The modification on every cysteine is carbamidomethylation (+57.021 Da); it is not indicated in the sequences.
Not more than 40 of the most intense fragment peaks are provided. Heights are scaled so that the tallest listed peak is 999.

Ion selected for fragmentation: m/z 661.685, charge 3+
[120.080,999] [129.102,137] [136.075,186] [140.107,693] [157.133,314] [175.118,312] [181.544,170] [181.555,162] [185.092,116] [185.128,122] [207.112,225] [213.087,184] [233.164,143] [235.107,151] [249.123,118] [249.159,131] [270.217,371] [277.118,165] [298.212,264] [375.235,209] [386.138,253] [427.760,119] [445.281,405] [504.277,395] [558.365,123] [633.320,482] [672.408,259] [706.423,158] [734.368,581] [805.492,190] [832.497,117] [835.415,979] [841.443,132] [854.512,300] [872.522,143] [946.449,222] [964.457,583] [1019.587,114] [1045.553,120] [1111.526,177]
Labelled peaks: 120.08 is imm F; 157.13 is a1; 175.12 is y1; 185.13 is b1; 207.11 is SF-CO internal; 235.11 is SF internal; 249.12 is FE-CO internal; 270.22 is a2; 277.12 is FE internal; 298.21 is b2; 375.24 is y3; 427.76 is b8-H2O++; 445.28 is b3; 504.28 is y4; 558.37 is b4; 633.32 is y5; 672.41 is b6; 734.37 is y6; 835.42 is y7; 854.51 is b8-H2O; 872.52 is b8; 946.45 is y8-H2O; 964.46 is y8; 1019.59 is b9; 1111.53 is y9
Proposed peptide: (prop)-KLFIGGLSFETTEESLR
Reliability: 0.45
Other contenders: K(prop)LFIGGLSFETTEESLR, probability 0.40
Too few site-determining ions to place the modification firmly.
Protein match: Heterogeneous nuclear ribonucleoproteins A2/B1 (HNRNPA2B1, P22626); Protein positions: 22-38; Neutral mass: 1982.033 Da

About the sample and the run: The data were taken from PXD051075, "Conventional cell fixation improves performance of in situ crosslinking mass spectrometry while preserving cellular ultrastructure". The study's record names Escherichia coli and Homo sapiens. Recorded for this sample: strain: A549; material: cells; treatment: 4% formaldehyde fixation; dose: 1 mM labeling reagent; time: 30 min labeling; medium: Ham's F-12K with 10% FBS. enzyme=trypsin. The measurements used Orbitrap Eclipse as the mass spectrometer and HCD for fragmentation.